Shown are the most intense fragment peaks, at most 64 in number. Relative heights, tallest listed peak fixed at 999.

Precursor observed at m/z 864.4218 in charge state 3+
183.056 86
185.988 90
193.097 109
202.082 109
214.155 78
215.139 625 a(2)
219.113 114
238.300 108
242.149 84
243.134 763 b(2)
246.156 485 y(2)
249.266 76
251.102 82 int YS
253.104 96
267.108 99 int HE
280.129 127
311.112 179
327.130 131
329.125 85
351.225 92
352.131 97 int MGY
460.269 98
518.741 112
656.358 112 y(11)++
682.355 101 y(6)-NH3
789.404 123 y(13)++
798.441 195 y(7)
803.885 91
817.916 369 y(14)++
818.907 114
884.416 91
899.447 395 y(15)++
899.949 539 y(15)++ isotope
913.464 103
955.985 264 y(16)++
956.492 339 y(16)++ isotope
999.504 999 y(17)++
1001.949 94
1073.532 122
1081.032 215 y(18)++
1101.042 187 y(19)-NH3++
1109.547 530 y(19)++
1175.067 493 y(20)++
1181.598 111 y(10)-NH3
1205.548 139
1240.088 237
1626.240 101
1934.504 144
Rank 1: LEMGYSLYGHEIERDVNPLEAR
P(correct): 99%
Mods: none
Chemical formula: C113H175N31O37S
Theoretical neutral mass: 2590.2486 Da
Precursor mass error: -1.9 ppm
Matched intensity: 70%
Bond coverage: 11 of 21
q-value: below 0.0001
Protein match: Aminomethyltransferase (gcvT, Q8KBJ9)
Position in protein: 234-255
Organism: Chlorobaculum tepidum

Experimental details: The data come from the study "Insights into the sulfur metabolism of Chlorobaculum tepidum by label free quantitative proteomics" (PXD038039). This sample is of Chlorobaculum tepidum TLS origin. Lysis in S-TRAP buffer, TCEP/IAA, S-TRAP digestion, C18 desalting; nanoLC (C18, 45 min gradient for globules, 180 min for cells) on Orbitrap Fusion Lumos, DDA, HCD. Recorded for this sample: material: whole cell lysate; time: 20 hours post incubation. Protease used: trypsin. The peptide ions were fragmented by HCD.